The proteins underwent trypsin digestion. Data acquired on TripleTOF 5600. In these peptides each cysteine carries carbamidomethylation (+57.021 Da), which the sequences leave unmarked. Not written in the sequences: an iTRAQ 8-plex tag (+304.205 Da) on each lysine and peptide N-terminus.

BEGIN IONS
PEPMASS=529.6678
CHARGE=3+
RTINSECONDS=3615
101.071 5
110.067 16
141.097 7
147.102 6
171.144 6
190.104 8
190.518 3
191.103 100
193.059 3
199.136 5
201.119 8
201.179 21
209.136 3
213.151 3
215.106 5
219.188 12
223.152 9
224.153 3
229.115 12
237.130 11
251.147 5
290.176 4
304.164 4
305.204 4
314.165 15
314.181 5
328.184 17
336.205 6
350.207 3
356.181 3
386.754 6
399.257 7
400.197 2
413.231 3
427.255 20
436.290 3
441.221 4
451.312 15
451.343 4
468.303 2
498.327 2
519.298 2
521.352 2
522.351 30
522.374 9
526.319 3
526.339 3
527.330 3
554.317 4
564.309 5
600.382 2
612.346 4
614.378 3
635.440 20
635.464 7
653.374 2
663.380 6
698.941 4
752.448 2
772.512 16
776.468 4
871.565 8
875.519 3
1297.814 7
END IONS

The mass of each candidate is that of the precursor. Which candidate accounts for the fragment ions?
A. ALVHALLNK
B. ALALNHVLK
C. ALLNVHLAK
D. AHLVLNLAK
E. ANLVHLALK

Best fit: C
Matches (b and y ions) = 1 for A, 1 for B, 7 for C, 3 for D and 2 for E.

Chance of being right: 0.98
What each peak is:
y1 451.31
y2 522.35
y3 635.44
y4 772.51
y4++ 386.75
y5 871.57
y5++ 436.29